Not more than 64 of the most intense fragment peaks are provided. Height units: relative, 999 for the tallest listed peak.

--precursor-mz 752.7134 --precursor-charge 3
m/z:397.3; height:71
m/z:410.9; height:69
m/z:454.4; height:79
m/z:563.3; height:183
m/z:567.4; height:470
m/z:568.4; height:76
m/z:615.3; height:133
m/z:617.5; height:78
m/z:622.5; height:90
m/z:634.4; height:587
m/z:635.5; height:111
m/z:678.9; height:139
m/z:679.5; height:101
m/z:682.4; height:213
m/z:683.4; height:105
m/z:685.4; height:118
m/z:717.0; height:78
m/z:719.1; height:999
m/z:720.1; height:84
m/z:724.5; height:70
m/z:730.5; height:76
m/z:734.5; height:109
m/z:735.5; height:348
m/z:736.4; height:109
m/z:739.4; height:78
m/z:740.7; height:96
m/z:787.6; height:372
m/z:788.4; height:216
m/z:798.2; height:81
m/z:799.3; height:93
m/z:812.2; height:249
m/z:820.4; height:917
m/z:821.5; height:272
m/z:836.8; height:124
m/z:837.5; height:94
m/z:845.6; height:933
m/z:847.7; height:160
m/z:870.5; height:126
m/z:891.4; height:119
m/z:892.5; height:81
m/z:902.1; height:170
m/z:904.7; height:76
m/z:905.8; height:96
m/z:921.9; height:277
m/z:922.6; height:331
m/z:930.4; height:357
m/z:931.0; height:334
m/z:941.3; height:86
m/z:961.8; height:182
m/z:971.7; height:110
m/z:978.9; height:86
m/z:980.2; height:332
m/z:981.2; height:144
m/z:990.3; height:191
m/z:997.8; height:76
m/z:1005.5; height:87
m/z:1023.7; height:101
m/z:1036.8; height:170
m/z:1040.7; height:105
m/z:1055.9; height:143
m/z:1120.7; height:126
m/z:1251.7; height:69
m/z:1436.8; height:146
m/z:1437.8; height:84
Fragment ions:
563.3: y(5)
634.4: y(6) +A
820.4: y(7) +W
410.9: y(7)++
891.4: y(8) +A
1005.5: y(9) +N
1120.7: y(10) +D
739.4: y(13)++ +EDI
787.6: y(14)++ +P
845.6: y(15)++ +D
902.1: y(16)++ +I
930.4: y(17)++ +G
980.2: y(18)++ +V
1036.8: y(19)++ +I
397.3: b(4)
454.4: b(5) +G
567.4: b(6) +I
682.4: b(7) +D
1023.7: b(10) +PED
1251.7: b(12) +ID
1436.8: b(14) +NA
719.1: b(14)++
812.2: b(15)++ +W
847.7: b(16)++ +A
961.8: b(18)++ +DL
990.3: b(19)++ +G
730.5: y(13)-H2O++
568.4: b(6) M+1
635.5: y(6) M+1
821.5: y(7) M+1
892.5: y(8) M+1
1437.8: b(14) M+1
Peptide call: IAIVGIDPEDIDNAWADLGMK - 99%
PTMs: none; Chemical formula: C100H158N24O33S; Theoretical neutral mass: 2255.1144 Da; Precursor mass error: +1.8 ppm; Bond coverage: 16 of 20; Observed mass: 2255.118 Da

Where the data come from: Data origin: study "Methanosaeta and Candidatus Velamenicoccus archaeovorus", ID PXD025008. Conditions of this sample: run type: fraction series; organism: Methanosaeta and Candidatus Velamenicoccus archaeovorus (enrichment culture); material: cells; medium: methanogenic medium with limonene as carbon source; fraction: gel slice 10. The peptides result from digestion with trypsin. Peptides were fragmented with CID and the spectra were recorded on LTQ Orbitrap Velos. Expect fragment mass errors of up to 0.5 m/z.